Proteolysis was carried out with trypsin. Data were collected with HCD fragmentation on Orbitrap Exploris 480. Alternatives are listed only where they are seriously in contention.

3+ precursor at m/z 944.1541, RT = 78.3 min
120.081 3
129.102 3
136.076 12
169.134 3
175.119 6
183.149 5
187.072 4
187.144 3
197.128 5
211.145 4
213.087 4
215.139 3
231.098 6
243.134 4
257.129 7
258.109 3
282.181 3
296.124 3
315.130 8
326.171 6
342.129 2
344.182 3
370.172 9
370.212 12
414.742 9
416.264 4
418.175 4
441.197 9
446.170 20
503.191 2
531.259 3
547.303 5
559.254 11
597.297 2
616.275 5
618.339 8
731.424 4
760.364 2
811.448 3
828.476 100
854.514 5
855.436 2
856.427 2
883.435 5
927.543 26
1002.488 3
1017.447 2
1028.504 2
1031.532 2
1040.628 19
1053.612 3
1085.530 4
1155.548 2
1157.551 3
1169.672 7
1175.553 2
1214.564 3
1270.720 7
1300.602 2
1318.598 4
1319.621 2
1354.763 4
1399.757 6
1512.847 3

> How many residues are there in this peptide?
27 residues long.

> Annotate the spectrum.
  136.076 imm. Y
  169.134 internal VP-CO
  175.119 y1
  183.149 internal PL-CO
  187.072 b2
  197.128 internal VP
  211.145 internal PL
  213.087 internal ET-H2O
  215.139 internal LE-CO
  231.098 internal ET
  243.134 internal LE
  258.109 b3
  282.181 internal PLA
  315.130 b4
  326.171 internal LET-H2O
  344.182 internal LET
  414.742 y7^2
  416.264 y3
  418.175 a5
  446.170 b5
  531.259 a6
  547.303 y4
  559.254 b6
  616.275 b7
  618.339 y5
  731.424 y6
  811.448 y7-NH3
  828.476 y7
  855.436 a10
  883.435 b10
  927.543 y8
  1040.628 y9
  1155.548 b13
  1169.672 y10
  1270.720 y11
  1300.602 b14-H2O
  1399.757 y12
  1512.847 y13

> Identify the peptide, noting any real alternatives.
DAAGMIGPGLGNTYLETEIVPLAMLQR - confident